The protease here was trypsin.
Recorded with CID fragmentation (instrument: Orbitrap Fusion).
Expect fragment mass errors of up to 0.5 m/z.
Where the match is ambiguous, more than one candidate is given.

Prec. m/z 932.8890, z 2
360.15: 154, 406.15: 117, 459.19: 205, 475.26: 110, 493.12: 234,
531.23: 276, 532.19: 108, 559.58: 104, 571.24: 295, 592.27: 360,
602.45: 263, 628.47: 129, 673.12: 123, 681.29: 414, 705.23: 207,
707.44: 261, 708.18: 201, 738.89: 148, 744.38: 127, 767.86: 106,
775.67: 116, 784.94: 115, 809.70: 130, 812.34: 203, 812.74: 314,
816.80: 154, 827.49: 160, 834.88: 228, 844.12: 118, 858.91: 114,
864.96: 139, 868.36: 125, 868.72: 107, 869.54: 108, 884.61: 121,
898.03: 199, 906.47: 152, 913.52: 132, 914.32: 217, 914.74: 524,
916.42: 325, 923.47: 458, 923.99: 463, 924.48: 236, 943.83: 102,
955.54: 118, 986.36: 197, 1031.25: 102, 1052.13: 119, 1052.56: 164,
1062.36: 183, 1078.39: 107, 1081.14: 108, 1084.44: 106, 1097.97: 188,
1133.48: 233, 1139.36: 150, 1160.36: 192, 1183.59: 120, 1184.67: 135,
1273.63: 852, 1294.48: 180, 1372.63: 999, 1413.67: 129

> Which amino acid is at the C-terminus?
That is aspartate (D).

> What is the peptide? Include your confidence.
IDKDVDTEDEIVDDED (99%)

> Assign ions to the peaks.
1372.63 is b12, 1273.63 is b11, 923.99 is precursor-H2O 2+, 592.27 is y5, 916.42 is b8, 571.24 is b5, 493.12 is y4, 705.23 is y6, 1160.36 is b10, 1294.48 is y11, 1078.39 is y9

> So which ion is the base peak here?
At m/z 1372.63: b12, corresponding to the first 12 residues (IDKDVDTEDEIV), charge 1+.

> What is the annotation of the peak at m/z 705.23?
The ion at m/z 705.23 is y6, corresponding to the last 6 residues (IVDDED), charge 1+.